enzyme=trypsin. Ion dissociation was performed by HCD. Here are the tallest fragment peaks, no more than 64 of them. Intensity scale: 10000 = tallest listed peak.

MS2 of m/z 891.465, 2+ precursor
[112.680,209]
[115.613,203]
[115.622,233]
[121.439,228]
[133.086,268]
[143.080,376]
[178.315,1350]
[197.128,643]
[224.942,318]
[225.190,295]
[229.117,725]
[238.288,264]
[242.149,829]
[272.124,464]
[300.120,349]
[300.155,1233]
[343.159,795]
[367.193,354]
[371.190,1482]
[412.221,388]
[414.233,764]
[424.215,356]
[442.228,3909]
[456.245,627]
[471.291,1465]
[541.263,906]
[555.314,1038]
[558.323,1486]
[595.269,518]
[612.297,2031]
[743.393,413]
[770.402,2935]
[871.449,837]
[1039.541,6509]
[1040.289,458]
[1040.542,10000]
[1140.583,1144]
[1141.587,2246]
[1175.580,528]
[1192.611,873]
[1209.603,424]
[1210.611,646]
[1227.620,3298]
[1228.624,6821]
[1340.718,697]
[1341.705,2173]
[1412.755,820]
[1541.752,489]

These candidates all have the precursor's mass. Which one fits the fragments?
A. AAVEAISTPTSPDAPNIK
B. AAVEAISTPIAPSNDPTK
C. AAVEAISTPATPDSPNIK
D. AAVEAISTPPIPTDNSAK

C, AAVEAISTPATPDSPNIK.

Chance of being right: 0.99
What each peak is:
- y4, 471.291
- y5, 558.323
- y7, 770.402
- y8, 871.449
- y10, 1039.541
- y11, 1140.583
- y12, 1227.620
- y13, 1340.718
- b2, 143.080
- b3, 242.149
- b4, 371.190
- b5, 442.228
- b6, 555.314
- b8, 743.393
- y12-18, 1209.603
- b5-18, 424.215
- a5, 414.233
- int(VE), 229.117
- int(PDS), 300.120
- int(AVE), 300.155
- int(SPNI), 412.221